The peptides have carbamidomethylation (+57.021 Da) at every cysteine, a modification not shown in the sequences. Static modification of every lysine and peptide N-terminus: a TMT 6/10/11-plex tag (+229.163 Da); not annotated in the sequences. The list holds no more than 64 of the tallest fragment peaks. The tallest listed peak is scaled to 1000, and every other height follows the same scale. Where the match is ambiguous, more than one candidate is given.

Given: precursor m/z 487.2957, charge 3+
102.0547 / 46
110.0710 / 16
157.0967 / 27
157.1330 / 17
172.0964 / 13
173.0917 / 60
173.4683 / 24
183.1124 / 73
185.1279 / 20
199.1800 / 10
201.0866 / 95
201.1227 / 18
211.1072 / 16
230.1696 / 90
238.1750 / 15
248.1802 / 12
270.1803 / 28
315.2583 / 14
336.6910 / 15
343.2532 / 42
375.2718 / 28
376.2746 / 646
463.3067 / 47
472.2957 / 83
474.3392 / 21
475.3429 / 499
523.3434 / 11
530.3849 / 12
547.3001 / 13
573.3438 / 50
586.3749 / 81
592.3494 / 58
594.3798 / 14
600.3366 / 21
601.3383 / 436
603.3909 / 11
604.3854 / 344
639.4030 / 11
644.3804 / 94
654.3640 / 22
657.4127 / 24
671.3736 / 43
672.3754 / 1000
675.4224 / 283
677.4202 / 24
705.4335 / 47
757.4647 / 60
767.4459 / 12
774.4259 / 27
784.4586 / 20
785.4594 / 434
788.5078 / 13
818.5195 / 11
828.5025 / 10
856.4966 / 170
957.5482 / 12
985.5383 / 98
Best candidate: LEEALAEVK (99%)
Mods: only the fixed ones | Formula: C60[13C]8H116N12[15N]2O20 | Error: -3.2 ppm | Cleavages seen: 8 of 8 | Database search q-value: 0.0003 | Stretches of unproven order: none
Explained peaks: 672.3754 (b4), 376.2746 (y1), 475.3429 (y2), 601.3383 (b3), 785.4594 (b5), 604.3854 (y3), 675.4224 (y4), 856.4966 (b6), 985.5383 (b7), 201.0866 (internal-EA), 644.3804 (a4), 230.1696 (whole tag), 472.2957 (b2), 586.3749 (y3-18), 173.0917 (internal-EA-28), 757.4647 (a5), 573.3438 (a3), 102.0547 (Imm-E), 343.2532 (b1), 657.4127 (y4-18), 654.3640 (b4-18), 185.1279 (internal-AL), 157.1330 (internal-AL-28), 238.1750 (y2(2+)), 315.2583 (a1), 788.5078 (y5), 767.4459 (b5-18), 957.5482 (a7), 828.5025 (a6)

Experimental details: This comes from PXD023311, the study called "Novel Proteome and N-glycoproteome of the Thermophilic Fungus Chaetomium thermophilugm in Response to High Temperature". Sample source (organism): Thermochaetoides thermophila. Experimental condition: strain: CGMCC 3.17990; material: mycelium; medium: CCM medium; time: 3 days growth; temperature: 30, 50 and 55 °C mixed in one TMT set; fraction: 13. Protein digestion was performed with trypsin. The spectra come from Q Exactive Plus, and fragmentation was by HCD.